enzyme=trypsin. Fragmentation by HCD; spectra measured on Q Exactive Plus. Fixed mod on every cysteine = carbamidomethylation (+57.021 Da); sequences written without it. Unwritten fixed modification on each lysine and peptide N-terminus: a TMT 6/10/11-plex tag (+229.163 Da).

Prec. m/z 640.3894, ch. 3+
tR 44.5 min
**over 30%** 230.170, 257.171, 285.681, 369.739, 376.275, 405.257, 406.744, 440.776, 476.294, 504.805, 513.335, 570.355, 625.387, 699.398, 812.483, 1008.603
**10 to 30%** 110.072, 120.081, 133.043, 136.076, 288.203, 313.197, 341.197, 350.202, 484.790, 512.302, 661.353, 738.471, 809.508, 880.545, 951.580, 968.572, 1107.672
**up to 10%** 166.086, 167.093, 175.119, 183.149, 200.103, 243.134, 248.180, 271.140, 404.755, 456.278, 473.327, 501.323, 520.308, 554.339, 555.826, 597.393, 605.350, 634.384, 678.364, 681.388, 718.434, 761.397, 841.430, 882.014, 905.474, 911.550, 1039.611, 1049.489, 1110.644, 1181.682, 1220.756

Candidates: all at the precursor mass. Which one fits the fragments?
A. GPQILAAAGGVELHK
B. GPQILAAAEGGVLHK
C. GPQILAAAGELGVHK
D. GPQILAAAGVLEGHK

Final answer: D, GPQILAAAGVLEGHK.

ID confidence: confident, 99%
Interpreted peaks: immonium H (110.072) | internal-AAG (200.103) | tag ion (230.170) | internal-LE (243.134) | y2^2+ (257.171) | internal-AAAG (271.140) | y3^2+ (285.681) | y4-H2O^2+ (341.197) | y4^2+ (350.202) | y1 (376.275) | y5^2+ (406.744) | y6^2+ (456.278) | y7^2+ (484.790) | b3 (512.302) | y2 (513.335) | y8^2+ (520.308) | y9^2+ (555.826) | y3 (570.355) | a4 (597.393) | b4 (625.387) | prec-H2O^3+ (634.384) | y4-H2O (681.388) | y4 (699.398) | b5 (738.471) | b6 (809.508) | y5 (812.483) | b7 (880.545) | y6 (911.550) | b8 (951.580) | y7 (968.572) | b9 (1008.603) | y8 (1039.611) | b10 (1107.672) | y9 (1110.644) | y10 (1181.682) | b11 (1220.756)